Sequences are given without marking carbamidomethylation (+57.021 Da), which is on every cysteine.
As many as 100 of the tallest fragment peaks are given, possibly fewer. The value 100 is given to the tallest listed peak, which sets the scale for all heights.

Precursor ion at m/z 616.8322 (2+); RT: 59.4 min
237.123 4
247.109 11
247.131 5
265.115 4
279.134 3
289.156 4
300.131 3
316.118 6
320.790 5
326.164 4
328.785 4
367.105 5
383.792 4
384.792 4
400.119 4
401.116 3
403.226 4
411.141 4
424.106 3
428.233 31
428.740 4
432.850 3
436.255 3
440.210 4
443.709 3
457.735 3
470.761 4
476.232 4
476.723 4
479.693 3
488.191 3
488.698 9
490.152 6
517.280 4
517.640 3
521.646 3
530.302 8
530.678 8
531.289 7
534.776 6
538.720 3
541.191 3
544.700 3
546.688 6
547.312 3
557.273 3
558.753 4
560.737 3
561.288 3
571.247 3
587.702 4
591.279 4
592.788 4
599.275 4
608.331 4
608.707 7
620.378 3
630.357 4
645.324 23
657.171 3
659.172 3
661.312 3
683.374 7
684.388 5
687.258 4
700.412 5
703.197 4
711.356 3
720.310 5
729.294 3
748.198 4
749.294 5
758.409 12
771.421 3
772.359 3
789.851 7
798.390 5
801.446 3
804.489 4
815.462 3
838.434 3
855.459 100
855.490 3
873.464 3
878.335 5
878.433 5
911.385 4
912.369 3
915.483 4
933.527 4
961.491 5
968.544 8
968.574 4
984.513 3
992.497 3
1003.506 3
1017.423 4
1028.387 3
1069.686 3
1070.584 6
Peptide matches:
#1 YTLPIDIQNR [0.99]
PTMs: none
Chemical formula: C55H89N15O17
Cleavages seen: 6 of 9
Protein: Target of myb1 like 1 membrane trafficking protein (TOM1L1, F1MY58)
Position in protein: 249-258
Explained peaks:
* 237.12 = a_2
* 247.11 = b_2-H2O
* 265.12 = b_2
* 289.16 = y_2
* 428.23 = y_7^2+
* 530.30 = y_4
* 645.32 = y_5
* 758.41 = y_6
* 838.43 = y_7-NH3
* 855.46 = y_7
* 968.54 = y_8

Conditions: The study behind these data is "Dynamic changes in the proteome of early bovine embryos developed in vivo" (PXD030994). Taxon: Bos taurus. Conditions of this sample: strain: Holstein (donor dams); material: pooled embryos; setting: developed in vivo; time: blastocyst. The protease used was trypsin. Note that the instrument was timsTOF Pro.